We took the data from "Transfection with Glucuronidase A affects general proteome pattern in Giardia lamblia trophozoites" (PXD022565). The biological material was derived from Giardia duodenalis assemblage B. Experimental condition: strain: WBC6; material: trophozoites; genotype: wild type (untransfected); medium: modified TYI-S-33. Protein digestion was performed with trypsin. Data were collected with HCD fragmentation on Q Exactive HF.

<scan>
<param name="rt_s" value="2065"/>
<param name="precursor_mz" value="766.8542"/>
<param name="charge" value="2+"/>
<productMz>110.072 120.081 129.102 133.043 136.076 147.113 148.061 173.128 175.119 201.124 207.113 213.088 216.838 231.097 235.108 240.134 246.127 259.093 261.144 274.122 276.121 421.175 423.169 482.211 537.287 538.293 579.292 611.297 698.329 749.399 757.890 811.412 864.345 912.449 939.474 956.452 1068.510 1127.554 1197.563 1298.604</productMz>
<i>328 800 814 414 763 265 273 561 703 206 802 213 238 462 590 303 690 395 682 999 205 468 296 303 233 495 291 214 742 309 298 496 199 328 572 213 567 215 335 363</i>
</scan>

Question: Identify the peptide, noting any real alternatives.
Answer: EEFSQYAVNGFNK [confident]

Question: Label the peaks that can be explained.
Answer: 120.081 -> immonium F | 129.102 -> y1-H2O+ | 136.076 -> immonium Y | 147.113 -> y1+ | 231.097 -> a2+ | 259.093 -> b2+ | 579.292 -> y5+ | 749.399 -> y7+ | 912.449 -> y8+ | 1127.554 -> y10+

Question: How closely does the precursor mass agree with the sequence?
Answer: Computed m/z 766.8544, giving -0.3 ppm error.

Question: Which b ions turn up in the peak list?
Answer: b2.

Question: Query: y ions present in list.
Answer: y1, y5, y7, y8 and y10.

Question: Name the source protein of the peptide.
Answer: EF-hand domain-containing protein (QR46_1196, A0A132NXH0), residues 112 to 124.